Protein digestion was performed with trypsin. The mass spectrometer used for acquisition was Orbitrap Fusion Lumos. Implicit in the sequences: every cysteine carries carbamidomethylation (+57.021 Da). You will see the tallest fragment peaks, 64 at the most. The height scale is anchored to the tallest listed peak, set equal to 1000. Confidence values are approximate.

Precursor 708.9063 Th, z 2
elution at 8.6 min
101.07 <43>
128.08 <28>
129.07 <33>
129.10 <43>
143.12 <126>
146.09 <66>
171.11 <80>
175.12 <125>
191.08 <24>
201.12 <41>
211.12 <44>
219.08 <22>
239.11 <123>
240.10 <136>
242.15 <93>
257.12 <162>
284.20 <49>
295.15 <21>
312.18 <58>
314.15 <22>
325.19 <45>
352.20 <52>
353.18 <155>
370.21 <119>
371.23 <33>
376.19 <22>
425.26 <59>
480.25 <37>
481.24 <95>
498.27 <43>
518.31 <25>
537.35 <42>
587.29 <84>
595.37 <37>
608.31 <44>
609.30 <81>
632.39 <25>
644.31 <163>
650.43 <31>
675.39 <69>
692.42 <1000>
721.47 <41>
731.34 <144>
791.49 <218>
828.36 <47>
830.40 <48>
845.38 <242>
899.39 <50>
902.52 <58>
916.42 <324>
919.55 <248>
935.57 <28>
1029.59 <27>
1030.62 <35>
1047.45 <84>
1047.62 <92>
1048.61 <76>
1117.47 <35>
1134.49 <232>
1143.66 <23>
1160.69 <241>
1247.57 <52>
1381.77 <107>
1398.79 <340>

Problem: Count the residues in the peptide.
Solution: Residue count: 12.

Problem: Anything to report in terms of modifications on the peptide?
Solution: Modifications to report: none.

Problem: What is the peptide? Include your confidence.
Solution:
#1 QQLQQVPGLLHR 0.99

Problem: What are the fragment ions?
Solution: 101.07 = a1 | 175.12 = y1 | 239.11 = b2-H2O | 240.10 = b2-NH3 | 242.15 = internal QL | 257.12 = b2 | 295.15 = y2-NH3 | 312.18 = y2 | 325.19 = internal QVP | 352.20 = b3-H2O | 353.18 = b3-NH3 | 370.21 = b3 | 425.26 = y3 | 480.25 = b4-H2O | 481.24 = b4-NH3 | 498.27 = b4 | 518.31 = internal PGLLH | 595.37 = y5 | 608.31 = b5-H2O | 609.30 = b5-NH3 | 675.39 = y6-NH3 | 692.42 = y6 | 791.49 = y7 | 902.52 = y8-NH3 | 919.55 = y8 | 1143.66 = y10-NH3 | 1160.69 = y10
Likely also present: GILSMANSGPNSNR, 2+, precursor 709.35. Ions: 171.11 = b2 | 284.20 = b3 | 371.23 = b4 | 376.19 = y3 | 587.29 = y5 | 644.31 = y6 | 731.34 = y7 | 845.38 = y8 | 916.42 = y9 | 1134.49 = y11 | 1247.57 = y12